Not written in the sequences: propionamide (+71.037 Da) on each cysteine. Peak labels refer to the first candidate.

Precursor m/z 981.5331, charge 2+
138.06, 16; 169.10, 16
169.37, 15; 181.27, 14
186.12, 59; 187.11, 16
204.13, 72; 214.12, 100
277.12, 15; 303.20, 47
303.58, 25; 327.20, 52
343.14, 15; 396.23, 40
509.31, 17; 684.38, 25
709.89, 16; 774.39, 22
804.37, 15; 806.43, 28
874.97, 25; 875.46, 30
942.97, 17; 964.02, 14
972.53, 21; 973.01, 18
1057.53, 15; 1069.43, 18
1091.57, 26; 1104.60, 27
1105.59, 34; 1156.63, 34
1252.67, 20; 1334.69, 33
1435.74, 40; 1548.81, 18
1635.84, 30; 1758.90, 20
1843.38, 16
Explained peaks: 204.13 y2 +GK; 303.20 y3 +V; 806.43 y7; 1091.57 y10 +GEV; 1334.69 y12 +DK; 1435.74 y13 +T; 1548.81 y14 +L; 1635.84 y15 +S; 874.97 y16^2+ +L; 214.12 b2 +NV; 327.20 b3 +L; 1057.53 b10; 1156.63 b11 +V; 1758.90 b16; 187.11 y2-NH3; 396.23 b4-H2O; 509.31 b5-H2O; 186.12 a2; 972.53 prec-H2O^2+; 973.01 prec-NH3^2+
Candidates:
1. NVLSLTDKGEVFNELVGK (0.99)
Molecular formula: C87H144N22O29
Calculated monoisotopic mass: 1961.0470 Da
Bond coverage: 10 of 17
Species: Bos taurus
Residues the ladder does not order: N1-V2, D7-K8, G9-E10, F12-L15, G17-K18

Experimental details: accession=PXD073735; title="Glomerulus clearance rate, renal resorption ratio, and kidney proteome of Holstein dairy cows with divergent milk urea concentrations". The origin of the sample is Bos taurus. Recorded for this sample: strain: German Holstein; material: kidney cortex and medulla; medium: total mixed ration, 15% crude protein. Digestion enzyme: trypsin. The measurements were made on Q Exactive HF.